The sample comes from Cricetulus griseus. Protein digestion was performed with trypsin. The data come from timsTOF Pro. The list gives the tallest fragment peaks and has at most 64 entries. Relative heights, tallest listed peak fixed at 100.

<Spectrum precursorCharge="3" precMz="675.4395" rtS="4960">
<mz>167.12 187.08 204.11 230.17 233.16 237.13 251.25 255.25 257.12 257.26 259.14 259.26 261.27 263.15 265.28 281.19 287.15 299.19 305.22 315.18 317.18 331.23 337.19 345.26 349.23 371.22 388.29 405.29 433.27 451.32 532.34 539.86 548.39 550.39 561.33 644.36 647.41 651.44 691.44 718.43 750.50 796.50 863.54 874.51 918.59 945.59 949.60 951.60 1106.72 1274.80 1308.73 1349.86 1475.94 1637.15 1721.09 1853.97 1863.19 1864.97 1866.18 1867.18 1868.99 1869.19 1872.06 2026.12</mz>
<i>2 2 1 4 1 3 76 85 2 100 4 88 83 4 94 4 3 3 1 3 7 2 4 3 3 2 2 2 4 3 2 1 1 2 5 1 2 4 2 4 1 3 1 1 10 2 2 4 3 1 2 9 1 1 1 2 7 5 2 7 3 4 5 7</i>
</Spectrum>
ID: [TMTpro]-QQIK[TMTpro]PAVTVK[TMTpro] 90%
Mods: a TMTpro tag on the N-terminus, a TMTpro tag on K4 and a TMTpro tag on K10
Calculated mass: 2023.2975 Da
Precursor mass error: -0.4 ppm
Bond coverage: 7 of 9
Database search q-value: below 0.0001
Protein: COMM domain containing 2 (Commd2, G3IA75)
Protein positions: 142-151
Organism: Cricetulus griseus
Precursor neutral mass: 2023.297 Da
Fragment ions:
451.32 → y1+ +K[TMTpro]
550.39 → y2+ +V
651.44 → y3+ +T
750.50 → y4+ +V
918.59 → y6+ +PA
433.27 → b1+ +[TMTpro]-Q
561.33 → b2+ +Q
1106.72 → b4+ +IK[TMTpro]
1274.80 → b6+ +PA
305.22 → intact tag